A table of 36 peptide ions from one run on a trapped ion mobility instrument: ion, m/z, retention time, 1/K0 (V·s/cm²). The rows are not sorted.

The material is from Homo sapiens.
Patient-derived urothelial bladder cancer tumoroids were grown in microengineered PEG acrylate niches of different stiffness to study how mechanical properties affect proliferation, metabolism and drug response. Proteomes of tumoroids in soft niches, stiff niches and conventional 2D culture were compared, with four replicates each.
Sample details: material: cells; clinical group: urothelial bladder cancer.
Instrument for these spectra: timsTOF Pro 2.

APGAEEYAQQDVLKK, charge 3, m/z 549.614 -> 1/K0 0.786, RT 15.7 min
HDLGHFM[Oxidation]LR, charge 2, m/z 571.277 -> 1/K0 0.851, RT 15.9 min
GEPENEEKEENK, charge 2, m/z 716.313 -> 1/K0 0.922, RT 5.2 min
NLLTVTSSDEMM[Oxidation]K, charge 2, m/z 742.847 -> 1/K0 0.965, RT 24.0 min
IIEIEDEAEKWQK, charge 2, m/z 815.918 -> 1/K0 1.049, RT 25.7 min
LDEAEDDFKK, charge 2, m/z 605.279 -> 1/K0 0.881, RT 10.5 min
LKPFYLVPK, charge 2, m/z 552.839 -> 1/K0 0.874, RT 26.7 min
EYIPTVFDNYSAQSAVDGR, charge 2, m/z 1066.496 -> 1/K0 1.159, RT 33.4 min
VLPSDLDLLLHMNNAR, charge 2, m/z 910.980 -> 1/K0 1.148, RT 37.7 min
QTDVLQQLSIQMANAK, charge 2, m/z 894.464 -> 1/K0 1.073, RT 36.2 min
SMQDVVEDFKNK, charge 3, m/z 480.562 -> 1/K0 0.761, RT 24.5 min
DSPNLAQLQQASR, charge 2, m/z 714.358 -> 1/K0 0.924, RT 21.5 min
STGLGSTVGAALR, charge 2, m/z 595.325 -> 1/K0 0.872, RT 23.1 min
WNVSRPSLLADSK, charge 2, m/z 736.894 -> 1/K0 0.976, RT 24.1 min
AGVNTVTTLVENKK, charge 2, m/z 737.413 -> 1/K0 1.007, RT 19.4 min
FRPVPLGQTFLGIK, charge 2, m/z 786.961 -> 1/K0 1.028, RT 34.0 min
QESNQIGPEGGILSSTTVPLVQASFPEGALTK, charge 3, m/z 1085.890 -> 1/K0 1.049, RT 40.5 min
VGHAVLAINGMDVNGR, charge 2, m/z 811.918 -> 1/K0 1.028, RT 23.8 min
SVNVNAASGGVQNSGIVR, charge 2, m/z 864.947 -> 1/K0 1.038, RT 18.3 min
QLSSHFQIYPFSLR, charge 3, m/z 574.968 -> 1/K0 0.865, RT 34.4 min
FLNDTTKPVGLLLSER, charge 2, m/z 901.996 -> 1/K0 1.114, RT 32.4 min
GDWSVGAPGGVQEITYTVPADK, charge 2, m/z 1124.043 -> 1/K0 1.193, RT 32.4 min
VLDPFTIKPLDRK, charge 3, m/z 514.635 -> 1/K0 0.755, RT 28.6 min
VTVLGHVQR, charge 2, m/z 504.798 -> 1/K0 0.830, RT 11.8 min
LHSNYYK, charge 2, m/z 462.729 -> 1/K0 0.779, RT 7.1 min
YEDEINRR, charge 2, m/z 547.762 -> 1/K0 0.816, RT 7.5 min
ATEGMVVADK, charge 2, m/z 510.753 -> 1/K0 0.782, RT 11.6 min
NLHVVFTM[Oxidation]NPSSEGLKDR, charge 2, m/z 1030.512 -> 1/K0 1.207, RT 20.2 min
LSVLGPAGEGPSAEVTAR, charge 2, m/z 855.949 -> 1/K0 1.041, RT 26.9 min
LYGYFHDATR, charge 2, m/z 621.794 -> 1/K0 0.910, RT 18.0 min
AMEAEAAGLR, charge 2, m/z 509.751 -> 1/K0 0.806, RT 14.1 min
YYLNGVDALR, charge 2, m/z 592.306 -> 1/K0 0.876, RT 27.8 min
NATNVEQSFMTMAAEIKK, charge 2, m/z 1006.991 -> 1/K0 1.178, RT 35.4 min
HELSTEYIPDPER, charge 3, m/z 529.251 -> 1/K0 0.805, RT 20.4 min
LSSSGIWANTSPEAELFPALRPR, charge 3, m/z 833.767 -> 1/K0 1.018, RT 38.0 min
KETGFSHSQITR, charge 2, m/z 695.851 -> 1/K0 0.913, RT 7.7 min